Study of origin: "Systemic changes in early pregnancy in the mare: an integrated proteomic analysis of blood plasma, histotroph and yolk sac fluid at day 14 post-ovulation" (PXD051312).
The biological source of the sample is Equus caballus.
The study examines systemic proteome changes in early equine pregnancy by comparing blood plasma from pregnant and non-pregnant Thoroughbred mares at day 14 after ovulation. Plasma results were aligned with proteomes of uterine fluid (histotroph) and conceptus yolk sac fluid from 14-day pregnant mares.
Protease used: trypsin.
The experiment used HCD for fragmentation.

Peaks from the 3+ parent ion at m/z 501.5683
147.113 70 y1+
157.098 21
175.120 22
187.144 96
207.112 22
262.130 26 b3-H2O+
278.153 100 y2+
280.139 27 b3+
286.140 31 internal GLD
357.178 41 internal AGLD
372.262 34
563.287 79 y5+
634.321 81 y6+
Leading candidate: AAHSEGNTTAGLDMK, fairly confident, 90%
PTMs: none; Formula: C60H99N19O24S; Calculated monoisotopic mass: 1501.6831 Da; Mass error: -0.0 ppm; Matched intensity: 70%; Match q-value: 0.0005